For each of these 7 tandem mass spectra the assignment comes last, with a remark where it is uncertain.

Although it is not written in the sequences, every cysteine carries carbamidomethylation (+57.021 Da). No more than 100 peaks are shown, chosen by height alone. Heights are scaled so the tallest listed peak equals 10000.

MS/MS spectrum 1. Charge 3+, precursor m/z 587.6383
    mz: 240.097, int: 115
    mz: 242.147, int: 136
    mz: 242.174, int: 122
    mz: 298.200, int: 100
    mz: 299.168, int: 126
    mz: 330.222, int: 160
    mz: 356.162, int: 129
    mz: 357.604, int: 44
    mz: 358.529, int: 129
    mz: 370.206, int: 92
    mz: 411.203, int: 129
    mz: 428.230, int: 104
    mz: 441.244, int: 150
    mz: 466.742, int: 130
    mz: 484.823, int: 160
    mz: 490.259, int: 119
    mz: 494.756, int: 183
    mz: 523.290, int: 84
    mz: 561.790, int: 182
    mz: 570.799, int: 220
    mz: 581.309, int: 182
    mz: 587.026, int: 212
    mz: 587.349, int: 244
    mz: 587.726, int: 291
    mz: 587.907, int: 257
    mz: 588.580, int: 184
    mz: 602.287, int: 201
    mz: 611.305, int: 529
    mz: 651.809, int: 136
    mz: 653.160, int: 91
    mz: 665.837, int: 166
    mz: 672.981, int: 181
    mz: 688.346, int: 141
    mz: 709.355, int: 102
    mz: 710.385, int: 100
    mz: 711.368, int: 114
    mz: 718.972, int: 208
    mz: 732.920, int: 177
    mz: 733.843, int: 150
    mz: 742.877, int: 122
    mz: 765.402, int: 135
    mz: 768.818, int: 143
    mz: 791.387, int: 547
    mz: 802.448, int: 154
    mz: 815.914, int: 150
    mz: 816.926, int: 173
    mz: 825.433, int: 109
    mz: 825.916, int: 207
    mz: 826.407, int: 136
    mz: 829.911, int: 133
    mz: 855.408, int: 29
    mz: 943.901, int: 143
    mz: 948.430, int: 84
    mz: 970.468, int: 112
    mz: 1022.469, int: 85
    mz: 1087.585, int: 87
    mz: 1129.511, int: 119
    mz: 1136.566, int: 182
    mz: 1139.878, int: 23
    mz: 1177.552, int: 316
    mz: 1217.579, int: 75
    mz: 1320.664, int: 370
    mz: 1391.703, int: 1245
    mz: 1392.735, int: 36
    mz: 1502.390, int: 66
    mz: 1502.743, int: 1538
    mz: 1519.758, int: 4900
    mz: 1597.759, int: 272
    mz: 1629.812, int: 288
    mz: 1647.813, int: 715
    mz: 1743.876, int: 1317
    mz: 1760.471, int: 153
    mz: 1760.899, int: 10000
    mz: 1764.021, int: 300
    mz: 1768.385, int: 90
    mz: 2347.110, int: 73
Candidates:
1. LQQAVSEK(hib)CFHISK, 40%
Fragment assignments: 791.387: y_6; 611.305: y_9^2; 1320.664: y_10; 1391.703: y_11; 1519.758: y_12; 1647.813: y_13; 242.147: b_2; 370.206: b_3; 441.244: b_4; 494.756: y_7-17^2; 602.287: y_9-18^2; 1502.743: y_12-17; 1629.812: y_13-18; 523.290: b_5-17; 1597.759: b_13-17; 1760.899: p

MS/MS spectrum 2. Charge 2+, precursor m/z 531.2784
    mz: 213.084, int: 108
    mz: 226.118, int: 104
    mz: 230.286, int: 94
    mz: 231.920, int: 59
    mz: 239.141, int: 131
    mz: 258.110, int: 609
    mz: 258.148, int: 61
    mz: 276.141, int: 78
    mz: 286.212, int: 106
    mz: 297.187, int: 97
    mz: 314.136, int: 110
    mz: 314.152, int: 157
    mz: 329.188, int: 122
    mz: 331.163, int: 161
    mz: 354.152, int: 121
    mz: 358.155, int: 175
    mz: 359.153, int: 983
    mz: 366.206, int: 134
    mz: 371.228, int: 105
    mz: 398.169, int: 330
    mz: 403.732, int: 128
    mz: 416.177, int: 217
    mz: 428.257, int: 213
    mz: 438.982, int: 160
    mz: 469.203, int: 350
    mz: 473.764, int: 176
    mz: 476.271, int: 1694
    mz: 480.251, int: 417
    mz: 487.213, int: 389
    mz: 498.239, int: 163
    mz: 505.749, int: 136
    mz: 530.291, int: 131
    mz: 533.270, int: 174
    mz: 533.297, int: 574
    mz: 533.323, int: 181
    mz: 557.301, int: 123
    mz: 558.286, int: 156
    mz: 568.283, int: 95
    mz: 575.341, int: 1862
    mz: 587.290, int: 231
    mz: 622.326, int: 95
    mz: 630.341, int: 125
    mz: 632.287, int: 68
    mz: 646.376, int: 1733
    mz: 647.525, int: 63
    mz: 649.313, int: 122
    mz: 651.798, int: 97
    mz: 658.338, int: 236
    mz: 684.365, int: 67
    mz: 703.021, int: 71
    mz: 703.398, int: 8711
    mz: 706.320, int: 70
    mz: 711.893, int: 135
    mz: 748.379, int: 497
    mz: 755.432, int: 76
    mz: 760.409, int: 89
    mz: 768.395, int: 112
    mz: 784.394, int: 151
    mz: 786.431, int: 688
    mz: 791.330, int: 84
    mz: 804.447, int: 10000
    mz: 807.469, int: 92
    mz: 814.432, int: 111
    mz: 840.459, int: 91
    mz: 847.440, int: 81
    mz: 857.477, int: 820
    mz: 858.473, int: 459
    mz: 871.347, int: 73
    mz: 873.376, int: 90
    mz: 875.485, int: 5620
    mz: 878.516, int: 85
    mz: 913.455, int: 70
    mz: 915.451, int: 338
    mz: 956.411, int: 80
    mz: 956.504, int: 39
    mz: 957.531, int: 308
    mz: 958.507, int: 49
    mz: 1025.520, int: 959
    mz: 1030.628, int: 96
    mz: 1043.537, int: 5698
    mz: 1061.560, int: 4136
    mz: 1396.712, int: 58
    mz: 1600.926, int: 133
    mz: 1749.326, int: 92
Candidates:
1. DAATGAVK(lac)EK, 90%
Monoisotopic mass: 1060.5401 Da
Fragment assignments: 476.271: y_3; 575.341: y_4; 646.376: y_5; 703.398: y_6; 804.447: y_7; 875.485: y_8; 473.764: y_9^2; 258.110: b_3; 359.153: b_4; 416.177: b_5; 487.213: b_6; 915.451: b_9; 258.148: y_2-18; 786.431: y_7-18; 857.477: y_8-18; 398.169: b_5-18; 469.203: b_6-18; 768.395: b_8-18; 331.163: a_4; 371.228: internal AVK(lac); 858.473: y_8-18 M+1

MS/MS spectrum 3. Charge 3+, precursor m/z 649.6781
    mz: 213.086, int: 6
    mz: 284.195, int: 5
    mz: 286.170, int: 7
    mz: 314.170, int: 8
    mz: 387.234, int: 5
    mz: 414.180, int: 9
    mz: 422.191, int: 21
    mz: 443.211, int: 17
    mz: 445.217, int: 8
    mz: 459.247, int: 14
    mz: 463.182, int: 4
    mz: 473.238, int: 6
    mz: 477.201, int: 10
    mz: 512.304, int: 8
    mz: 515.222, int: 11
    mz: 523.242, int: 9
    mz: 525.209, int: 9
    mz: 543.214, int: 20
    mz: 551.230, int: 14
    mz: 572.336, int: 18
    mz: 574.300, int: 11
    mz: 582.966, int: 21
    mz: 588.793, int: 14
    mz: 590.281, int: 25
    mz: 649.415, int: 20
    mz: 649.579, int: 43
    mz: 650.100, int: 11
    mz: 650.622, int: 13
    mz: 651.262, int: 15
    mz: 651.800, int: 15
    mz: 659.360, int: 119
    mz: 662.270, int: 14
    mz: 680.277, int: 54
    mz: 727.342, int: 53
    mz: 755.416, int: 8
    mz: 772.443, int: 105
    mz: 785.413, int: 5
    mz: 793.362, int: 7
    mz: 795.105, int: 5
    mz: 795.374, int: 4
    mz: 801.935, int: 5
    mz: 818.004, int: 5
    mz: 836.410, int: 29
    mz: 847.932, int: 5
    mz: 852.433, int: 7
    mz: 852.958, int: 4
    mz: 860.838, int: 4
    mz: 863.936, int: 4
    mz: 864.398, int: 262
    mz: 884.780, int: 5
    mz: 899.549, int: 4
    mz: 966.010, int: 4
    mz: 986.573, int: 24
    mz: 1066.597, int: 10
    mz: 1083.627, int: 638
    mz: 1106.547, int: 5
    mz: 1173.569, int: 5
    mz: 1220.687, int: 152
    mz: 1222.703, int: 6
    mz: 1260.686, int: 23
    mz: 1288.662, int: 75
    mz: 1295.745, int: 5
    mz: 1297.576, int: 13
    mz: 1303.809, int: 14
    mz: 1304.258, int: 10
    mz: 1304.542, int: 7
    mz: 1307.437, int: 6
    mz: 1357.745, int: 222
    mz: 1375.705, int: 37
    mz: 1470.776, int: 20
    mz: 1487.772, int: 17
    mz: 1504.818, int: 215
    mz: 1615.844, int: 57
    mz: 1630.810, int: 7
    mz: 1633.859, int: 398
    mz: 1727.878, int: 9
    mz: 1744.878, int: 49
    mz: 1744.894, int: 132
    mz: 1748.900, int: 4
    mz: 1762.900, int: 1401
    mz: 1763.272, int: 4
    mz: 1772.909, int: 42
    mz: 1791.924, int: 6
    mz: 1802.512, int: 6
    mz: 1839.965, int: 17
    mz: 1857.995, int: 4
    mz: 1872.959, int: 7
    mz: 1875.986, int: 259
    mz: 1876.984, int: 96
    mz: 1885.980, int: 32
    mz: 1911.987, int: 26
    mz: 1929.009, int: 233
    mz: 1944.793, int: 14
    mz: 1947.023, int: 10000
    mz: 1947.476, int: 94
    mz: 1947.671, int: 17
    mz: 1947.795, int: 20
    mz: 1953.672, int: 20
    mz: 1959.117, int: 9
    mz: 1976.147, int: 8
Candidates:
1. ALEEFHHPK(hib)LSLFHR, 90%
Monoisotopic mass: 1946.0163 Da
Fragment assignments: 459.247: y_3; 659.360: y_5; 772.443: y_6; 986.573: y_7; 1083.627: y_8; 1220.687: y_9; 1357.745: y_10; 1504.818: y_11; 1633.859: y_12; 1762.900: y_13; 1875.986: y_14; 314.170: b_3; 443.211: b_4; 590.281: b_5; 727.342: b_6; 864.398: b_7; 1288.662: b_10; 1375.705: b_11; 1772.909: b_14; 755.416: y_6-17; 1066.597: y_8-17; 1615.844: y_12-18; 1744.894: y_13-18; 1470.776: b_12-18; 1947.023: p; 422.191: internal FHH; 512.304: internal PK(hib)LS; 1876.984: y_14 M+1

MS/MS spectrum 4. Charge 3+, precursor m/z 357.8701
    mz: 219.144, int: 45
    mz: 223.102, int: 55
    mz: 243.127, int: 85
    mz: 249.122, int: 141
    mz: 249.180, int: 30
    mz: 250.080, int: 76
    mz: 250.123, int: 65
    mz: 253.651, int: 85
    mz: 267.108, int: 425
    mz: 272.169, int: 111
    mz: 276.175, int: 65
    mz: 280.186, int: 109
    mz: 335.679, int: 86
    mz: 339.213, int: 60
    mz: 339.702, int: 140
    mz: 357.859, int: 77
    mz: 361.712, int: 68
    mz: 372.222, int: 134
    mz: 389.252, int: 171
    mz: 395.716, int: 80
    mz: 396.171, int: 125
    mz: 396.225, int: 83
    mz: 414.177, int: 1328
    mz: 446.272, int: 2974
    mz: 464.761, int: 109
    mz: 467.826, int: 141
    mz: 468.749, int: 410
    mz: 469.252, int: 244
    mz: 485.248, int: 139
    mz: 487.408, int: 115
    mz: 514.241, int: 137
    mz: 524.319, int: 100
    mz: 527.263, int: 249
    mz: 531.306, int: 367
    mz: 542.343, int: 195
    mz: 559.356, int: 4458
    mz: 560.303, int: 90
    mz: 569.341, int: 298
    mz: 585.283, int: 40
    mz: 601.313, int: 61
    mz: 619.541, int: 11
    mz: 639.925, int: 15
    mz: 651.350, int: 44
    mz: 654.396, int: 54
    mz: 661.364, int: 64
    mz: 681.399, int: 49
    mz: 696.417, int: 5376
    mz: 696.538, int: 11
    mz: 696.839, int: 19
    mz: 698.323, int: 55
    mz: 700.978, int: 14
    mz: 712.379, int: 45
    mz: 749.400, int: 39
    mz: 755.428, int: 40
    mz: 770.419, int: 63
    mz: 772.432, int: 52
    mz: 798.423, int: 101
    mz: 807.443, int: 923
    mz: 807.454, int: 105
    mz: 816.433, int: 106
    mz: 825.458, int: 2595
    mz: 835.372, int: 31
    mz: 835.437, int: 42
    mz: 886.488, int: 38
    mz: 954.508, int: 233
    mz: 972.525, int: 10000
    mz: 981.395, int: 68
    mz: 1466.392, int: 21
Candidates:
1. VFEHIGK(hib)R, 90%
Monoisotopic mass: 1070.5873 Da
Fragment assignments: 389.252: y_2; 446.272: y_3; 559.356: y_4; 280.186: y_4^2; 696.417: y_5; 825.458: y_6; 972.525: y_7; 372.222: y_2-17; 807.443: y_6-18; 954.508: y_7-18; 267.108: internal EH; 414.177: internal FEH; 527.263: internal FEHI

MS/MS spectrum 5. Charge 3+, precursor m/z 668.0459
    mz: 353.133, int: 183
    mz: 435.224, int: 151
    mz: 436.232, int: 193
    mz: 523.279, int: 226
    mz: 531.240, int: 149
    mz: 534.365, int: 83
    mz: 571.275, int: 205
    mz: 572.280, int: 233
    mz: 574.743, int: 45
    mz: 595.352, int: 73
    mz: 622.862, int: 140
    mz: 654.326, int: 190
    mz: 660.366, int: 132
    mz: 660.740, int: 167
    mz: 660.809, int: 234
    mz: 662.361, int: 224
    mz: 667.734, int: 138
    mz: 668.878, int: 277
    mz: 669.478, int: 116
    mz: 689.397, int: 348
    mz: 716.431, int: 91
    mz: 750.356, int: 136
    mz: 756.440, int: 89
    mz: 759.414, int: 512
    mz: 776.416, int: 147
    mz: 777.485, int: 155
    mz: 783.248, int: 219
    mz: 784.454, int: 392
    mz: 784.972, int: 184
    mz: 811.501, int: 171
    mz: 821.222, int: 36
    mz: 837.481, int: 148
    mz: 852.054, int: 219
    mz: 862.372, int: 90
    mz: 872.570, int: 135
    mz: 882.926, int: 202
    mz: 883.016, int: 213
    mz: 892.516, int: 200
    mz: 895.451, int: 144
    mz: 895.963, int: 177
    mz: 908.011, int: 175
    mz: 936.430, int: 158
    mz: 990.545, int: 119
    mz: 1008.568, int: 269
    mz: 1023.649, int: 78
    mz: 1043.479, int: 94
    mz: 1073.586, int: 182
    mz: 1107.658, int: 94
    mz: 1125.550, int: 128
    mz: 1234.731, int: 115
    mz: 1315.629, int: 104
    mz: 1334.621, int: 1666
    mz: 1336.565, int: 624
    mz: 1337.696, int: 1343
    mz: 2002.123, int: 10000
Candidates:
1. GYK(hib)HPVLLLHPLGGWTK, 35%
Fragment assignments: 1008.568: y_9; 1234.731: y_11; 784.454: y_14^2; 435.224: b_3; 572.280: b_4; 1107.658: b_9; 622.862: b_10^2; 756.440: b_13^2; 990.545: y_9-18; 883.016: y_15-17^2; 662.361: p-17^3; 2002.123: p

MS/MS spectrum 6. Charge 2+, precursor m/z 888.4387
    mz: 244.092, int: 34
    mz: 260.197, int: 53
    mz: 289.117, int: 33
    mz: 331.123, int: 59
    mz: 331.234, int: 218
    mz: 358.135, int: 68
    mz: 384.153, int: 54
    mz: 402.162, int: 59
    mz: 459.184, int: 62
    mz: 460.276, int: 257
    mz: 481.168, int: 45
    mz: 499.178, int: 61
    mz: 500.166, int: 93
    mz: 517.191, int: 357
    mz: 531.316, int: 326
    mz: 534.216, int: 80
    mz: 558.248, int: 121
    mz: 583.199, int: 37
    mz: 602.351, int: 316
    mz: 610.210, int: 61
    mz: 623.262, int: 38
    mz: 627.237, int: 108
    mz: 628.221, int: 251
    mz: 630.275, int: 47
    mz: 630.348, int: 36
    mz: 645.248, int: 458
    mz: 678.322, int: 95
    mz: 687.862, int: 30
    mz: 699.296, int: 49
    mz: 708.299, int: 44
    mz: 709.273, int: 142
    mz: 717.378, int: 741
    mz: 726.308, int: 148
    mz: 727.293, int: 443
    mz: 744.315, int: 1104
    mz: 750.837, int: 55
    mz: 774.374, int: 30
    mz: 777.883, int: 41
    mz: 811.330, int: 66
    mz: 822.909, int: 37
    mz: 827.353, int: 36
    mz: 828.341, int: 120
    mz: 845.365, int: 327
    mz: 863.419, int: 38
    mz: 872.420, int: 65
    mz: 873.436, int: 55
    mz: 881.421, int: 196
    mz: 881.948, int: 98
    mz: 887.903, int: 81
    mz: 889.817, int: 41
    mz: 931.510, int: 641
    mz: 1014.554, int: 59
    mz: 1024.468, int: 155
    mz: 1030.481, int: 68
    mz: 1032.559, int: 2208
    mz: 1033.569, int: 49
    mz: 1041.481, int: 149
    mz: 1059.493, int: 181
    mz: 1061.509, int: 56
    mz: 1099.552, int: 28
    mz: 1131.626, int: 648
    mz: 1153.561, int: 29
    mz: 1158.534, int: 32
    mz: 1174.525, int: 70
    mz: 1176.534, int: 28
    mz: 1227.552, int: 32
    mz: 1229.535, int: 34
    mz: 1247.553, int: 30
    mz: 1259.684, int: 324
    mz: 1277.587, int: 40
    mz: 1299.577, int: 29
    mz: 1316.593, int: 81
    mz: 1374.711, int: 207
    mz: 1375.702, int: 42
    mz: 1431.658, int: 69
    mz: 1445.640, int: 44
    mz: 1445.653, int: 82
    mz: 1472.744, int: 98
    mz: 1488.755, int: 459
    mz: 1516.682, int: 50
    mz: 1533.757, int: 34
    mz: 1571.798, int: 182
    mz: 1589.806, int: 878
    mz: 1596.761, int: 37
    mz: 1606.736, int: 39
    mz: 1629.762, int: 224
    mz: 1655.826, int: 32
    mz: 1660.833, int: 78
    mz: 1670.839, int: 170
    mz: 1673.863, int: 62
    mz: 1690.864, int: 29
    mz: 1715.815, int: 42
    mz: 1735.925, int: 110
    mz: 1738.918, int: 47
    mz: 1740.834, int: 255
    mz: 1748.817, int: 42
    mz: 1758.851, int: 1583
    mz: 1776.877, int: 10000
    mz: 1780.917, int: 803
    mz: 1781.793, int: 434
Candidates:
1. DATNDQVTK(hib)DAAEAIK, 90%
Monoisotopic mass: 1774.8585 Da
Fragment assignments: 260.197: y_2; 331.234: y_3; 460.276: y_4; 531.316: y_5; 602.351: y_6; 717.378: y_7; 931.510: y_8; 1032.559: y_9; 1131.626: y_10; 1259.684: y_11; 630.348: y_11^2; 1374.711: y_12; 687.862: y_12^2; 1488.755: y_13; 1589.806: y_14; 1660.833: y_15; 402.162: b_4; 517.191: b_5; 645.248: b_6; 744.315: b_7; 845.365: b_8; 1059.493: b_9; 1174.525: b_10; 1316.593: b_12; 1445.640: b_13; 1516.682: b_14; 1629.762: b_15; 1014.554: y_9-18; 1571.798: y_14-18; 384.153: b_4-18; 499.178: b_5-18; 500.166: b_5-17; 627.237: b_6-18; 628.221: b_6-17; 726.308: b_7-18; 727.293: b_7-17; 827.353: b_8-18; 828.341: b_8-17; 1041.481: b_9-18; 1227.552: b_11-18; 1299.577: b_12-17; 244.092: internal DQ; 331.123: internal TND; 358.135: internal NDQ; 459.184: internal TNDQ; 1033.569: y_9 M+1

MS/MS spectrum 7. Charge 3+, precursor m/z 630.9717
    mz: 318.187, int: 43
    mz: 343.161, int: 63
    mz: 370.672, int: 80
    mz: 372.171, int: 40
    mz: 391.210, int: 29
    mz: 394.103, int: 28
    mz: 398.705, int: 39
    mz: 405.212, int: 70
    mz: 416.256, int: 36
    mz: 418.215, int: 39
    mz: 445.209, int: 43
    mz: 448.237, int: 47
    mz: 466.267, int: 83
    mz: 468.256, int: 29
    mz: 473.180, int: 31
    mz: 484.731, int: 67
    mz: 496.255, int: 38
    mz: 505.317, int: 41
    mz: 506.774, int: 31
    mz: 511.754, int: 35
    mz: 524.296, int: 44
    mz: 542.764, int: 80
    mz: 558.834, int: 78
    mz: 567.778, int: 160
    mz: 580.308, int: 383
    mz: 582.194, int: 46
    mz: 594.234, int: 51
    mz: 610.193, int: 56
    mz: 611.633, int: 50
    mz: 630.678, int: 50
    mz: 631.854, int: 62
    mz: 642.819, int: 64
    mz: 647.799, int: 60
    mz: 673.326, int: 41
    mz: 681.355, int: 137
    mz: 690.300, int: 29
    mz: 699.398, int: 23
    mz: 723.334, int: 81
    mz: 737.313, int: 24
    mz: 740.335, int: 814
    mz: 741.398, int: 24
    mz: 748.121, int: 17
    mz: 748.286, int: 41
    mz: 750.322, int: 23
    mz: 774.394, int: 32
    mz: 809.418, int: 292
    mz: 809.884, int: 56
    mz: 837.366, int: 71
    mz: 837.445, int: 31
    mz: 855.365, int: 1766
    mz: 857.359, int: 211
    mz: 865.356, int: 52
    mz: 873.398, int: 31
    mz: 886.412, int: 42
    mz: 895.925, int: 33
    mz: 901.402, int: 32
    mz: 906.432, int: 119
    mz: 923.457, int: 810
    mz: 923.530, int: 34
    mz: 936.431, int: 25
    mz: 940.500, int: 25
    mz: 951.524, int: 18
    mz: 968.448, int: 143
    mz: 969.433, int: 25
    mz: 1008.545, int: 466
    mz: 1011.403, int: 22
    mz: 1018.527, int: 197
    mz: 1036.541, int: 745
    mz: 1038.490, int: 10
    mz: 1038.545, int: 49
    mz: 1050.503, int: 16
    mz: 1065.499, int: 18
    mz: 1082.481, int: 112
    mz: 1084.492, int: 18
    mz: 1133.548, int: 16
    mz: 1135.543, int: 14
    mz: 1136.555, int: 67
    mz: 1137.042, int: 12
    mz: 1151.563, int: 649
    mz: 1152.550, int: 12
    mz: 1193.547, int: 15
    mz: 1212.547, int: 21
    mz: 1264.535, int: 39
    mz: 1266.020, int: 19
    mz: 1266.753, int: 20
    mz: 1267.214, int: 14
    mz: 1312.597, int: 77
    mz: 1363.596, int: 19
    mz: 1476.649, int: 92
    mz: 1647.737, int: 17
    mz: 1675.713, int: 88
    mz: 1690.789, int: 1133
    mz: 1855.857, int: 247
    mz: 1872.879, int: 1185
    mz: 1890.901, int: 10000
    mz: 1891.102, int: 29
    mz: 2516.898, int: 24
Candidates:
1. TVK(hib)HEQNIDCGGGYVK, 40%
Fragment assignments: 466.267: y_4; 580.308: y_6; 740.335: y_7; 370.672: y_7^2; 855.365: y_8; 968.448: y_9; 484.731: y_9^2; 1082.481: y_10; 1476.649: y_13; 1690.789: y_14; 681.355: b_5; 809.418: b_6; 405.212: b_6^2; 923.457: b_7; 1036.541: b_8; 1151.563: b_9; 906.432: b_7-17; 1018.527: b_8-18; 1133.548: b_9-18; 567.778: b_9-17^2; 1008.545: a_8; 1890.901: p; 343.161: internal NID

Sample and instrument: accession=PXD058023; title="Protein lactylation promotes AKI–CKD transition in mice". The analysed material came from Mus musculus. The study asks whether protein lactylation drives the transition from acute kidney injury to chronic kidney disease in mice. Severe and moderate ischemic AKI models (35 or 25 min bilateral renal ischemia) were compared, and the lactylome of kidney tissue was profiled over time after injury. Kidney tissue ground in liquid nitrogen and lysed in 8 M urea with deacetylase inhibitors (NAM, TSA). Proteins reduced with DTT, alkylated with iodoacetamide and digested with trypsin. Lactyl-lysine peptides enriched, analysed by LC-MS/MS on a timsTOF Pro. Digestion: trypsin. These spectra were measured on timsTOF Pro. These are deconvoluted peaks, so an ion of higher charge, the precursor included, can appear at its 1+ m/z.